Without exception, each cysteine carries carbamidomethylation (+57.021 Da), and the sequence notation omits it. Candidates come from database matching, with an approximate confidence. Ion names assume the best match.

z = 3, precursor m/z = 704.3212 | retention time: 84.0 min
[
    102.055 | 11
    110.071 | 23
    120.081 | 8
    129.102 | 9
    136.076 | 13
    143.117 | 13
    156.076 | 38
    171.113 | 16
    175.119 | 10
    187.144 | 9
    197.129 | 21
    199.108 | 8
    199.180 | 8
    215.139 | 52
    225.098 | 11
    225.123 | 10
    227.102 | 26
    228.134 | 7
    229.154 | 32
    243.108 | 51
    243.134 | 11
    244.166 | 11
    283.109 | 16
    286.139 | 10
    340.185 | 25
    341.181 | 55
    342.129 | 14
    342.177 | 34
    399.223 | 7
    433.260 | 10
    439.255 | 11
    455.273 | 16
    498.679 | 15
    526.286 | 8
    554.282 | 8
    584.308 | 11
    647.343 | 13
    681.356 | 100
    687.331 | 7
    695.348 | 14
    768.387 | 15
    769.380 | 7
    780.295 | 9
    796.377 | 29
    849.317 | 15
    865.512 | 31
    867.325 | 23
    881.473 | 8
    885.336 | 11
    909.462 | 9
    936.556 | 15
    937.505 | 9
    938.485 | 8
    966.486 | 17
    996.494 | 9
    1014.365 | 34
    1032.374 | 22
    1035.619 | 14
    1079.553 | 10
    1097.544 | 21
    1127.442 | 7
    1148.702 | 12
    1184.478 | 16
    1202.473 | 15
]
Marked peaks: y1 (156.076) | y2 (243.108) | y3 (342.177) | y4++ (228.134) | y5 (584.308) | y6 (681.356) | y6++ (341.181) | y7 (796.377) | y8 (909.462) | y9 (966.486) | b2 (243.134) | b7 (885.336) | b8 (1032.374) | b10 (1202.473) | y2-H2O (225.098) | b2-H2O (225.123) | b6-H2O (780.295) | b7-H2O (867.325) | b8-H2O (1014.365) | b9-H2O (1127.442) | b10-H2O (1184.478) | a1 (102.055) | a2 (215.139) | internal-LG-CO (143.117) | internal-LG (171.113) | internal-PE-CO (199.108) | internal-PE (227.102) | internal-GLD (286.139) | internal-PEI (340.185) | internal-DPE (342.129) | internal-LGLD (399.223) | internal-PEIV (439.255) | internal-PEIVS (526.286) | imm(H) (110.071)
Top candidate: EIEEHCSM(ox)LGLDPEIVSH, probability 0.99
Modified residues: oxidation on M8
Theoretical neutral mass: 2109.9347 Da
Matched intensity: 65%
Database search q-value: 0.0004
Order taken from the database: E1-I2, E3-S7

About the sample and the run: Proteolytic enzyme: trypsin. Ions fragmented via HCD.